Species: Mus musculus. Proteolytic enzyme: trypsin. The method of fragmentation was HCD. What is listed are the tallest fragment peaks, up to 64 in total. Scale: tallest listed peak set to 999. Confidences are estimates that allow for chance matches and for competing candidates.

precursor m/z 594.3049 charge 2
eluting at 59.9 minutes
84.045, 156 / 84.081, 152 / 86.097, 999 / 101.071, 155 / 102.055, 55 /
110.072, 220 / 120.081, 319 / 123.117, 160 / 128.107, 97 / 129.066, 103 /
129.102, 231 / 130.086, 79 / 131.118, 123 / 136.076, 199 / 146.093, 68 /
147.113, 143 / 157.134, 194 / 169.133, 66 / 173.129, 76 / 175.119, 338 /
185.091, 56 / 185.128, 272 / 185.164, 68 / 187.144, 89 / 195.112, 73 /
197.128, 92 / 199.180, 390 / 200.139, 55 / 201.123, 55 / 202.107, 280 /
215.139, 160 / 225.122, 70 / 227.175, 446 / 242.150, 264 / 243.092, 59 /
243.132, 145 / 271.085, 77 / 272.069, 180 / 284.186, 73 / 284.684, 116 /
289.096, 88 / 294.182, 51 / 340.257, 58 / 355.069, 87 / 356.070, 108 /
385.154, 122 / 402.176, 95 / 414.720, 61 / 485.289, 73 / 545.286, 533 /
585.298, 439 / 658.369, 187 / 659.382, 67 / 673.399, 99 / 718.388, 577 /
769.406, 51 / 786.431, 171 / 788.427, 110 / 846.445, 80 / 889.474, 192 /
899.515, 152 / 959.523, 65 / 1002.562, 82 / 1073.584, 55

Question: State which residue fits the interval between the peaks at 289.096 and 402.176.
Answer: The two peaks differ by 113.080; this matches leucine or isoleucine (L/I), residue mass 113.084.

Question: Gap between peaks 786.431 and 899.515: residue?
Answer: The gap comes to 113.084. The residue that fits is leucine or isoleucine (L/I), residue mass 113.084.

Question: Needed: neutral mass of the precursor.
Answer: Subtract 1.00728 from the m/z and multiply the result by 2: 1186.595 Da.

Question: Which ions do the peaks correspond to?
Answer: {"y1 +R": 175.119, "y4 +PC(+57.02)L": 545.286, "y5 +L": 658.369, "y6 +Q": 786.431, "y7 +L": 899.515, "b2 +QC(+57.02)": 289.096, "b3 +L": 402.176, "y6-NH3": 769.406, "b2-H2O": 271.085, "b2-NH3": 272.069, "b3-NH3": 385.154, "a1": 101.071, "precursor-H2O 2+": 585.298, "imm. Q-NH3": 84.045, "imm. L/I": 86.097}

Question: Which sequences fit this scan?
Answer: QC(+57.02)LQLPC(+57.02)LR, 99%

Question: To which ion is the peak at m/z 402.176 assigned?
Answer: m/z 402.176 is identified as b3, representing the first 3 residues (QCL), charge 1+.